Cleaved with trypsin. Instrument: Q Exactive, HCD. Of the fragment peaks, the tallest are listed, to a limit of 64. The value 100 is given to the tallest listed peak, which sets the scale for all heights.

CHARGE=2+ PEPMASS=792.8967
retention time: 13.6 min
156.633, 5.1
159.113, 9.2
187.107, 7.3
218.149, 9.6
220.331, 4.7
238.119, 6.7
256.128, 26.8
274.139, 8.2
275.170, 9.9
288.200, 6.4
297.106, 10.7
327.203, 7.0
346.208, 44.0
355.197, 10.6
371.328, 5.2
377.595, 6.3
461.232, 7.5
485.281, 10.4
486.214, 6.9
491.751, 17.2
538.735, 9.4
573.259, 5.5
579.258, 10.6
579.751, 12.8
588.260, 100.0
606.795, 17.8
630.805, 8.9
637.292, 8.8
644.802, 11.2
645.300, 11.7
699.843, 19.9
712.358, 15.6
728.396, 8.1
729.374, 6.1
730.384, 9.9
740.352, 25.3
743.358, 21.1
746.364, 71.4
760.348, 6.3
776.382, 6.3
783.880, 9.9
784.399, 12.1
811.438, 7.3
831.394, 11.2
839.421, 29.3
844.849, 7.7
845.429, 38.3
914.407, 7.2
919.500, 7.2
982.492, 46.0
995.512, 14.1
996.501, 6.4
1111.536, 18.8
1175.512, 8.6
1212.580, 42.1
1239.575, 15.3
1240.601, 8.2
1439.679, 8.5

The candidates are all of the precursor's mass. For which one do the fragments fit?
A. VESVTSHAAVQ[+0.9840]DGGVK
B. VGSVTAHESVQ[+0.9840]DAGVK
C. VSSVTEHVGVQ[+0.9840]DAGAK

Final answer: C, VSSVTEHVGVQ[+0.9840]DAGAK. Matching b and y ions: 5 for A, 1 for B and 19 for C.

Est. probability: 0.98
Marked peaks: 746.364 = y8 | 982.492 = y10 | 346.208 = y4 | 1212.580 = y12 | 845.429 = y9 | 839.421 = b8 | 256.128 = b3-H2O | 740.352 = b7 | 743.358 = y15^2 | 699.843 = y14^2 | 1111.536 = y11 | 606.795 = y12^2 | 491.751 = y10^2 | 712.358 = a7 | 1239.575 = b12 | 995.512 = b10 | 355.197 = b4-H2O | 783.880 = precursor-H2O^2 | 275.170 = y3 | 218.149 = y2 | 159.113 = a2 | 274.139 = b3 | 461.232 = y5 | 187.107 = b2